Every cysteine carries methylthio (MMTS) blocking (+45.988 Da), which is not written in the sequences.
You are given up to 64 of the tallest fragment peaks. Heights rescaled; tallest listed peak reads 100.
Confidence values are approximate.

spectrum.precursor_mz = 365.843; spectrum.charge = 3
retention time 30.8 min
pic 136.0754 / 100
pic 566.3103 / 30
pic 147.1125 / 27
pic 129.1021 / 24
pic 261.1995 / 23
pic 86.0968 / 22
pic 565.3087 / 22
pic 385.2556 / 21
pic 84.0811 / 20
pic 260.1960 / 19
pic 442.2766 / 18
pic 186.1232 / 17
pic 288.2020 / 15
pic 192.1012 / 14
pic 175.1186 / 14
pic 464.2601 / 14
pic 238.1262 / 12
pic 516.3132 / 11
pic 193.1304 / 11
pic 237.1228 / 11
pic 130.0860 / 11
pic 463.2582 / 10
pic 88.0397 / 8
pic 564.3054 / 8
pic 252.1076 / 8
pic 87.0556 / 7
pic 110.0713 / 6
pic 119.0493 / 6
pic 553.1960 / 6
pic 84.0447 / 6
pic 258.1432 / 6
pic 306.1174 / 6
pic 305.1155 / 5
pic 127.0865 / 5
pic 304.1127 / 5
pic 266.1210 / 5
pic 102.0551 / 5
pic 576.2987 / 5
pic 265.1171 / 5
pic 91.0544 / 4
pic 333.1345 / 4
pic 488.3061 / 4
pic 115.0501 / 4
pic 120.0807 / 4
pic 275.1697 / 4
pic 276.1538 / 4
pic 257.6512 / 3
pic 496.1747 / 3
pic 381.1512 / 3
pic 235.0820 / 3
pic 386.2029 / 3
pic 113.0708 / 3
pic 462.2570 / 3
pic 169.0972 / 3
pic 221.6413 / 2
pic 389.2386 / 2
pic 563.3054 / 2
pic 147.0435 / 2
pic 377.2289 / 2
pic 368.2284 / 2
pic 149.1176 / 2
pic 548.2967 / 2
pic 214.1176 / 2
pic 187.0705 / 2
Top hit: NHEDGTGPLR
Probability correct: 99%
Share of listed intensity explained: 25%
Bonds covered: 8 of 9
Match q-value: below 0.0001
Source protein: Chitin synthase 2 (CHS2, P14180)
Neutral mass: 1094.507 Da
Labelled peaks: y1 at 175.12; y2 at 288.20; y3 at 385.26; y3^2+ at 193.13; y4 at 442.28; y4^2+ at 221.64; b2 at 252.11; b3 at 381.15; b4 at 496.17; b5 at 553.20; y3-NH3 at 368.23; b2-NH3 at 235.08; a1 at 87.06; immonium E-H2O at 84.04; immonium L/I at 86.10; immonium D at 88.04; immonium E at 102.06; immonium H at 110.07

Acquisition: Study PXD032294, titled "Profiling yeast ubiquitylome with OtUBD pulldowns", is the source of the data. The sample under study is from Saccharomyces cerevisiae. Sample details: material: whole cell lysate, affinity pulldown eluate; medium: YPD; time: mid-exponential phase. The peptides result from digestion with trypsin. The experiment used Q Exactive as its mass spectrometer.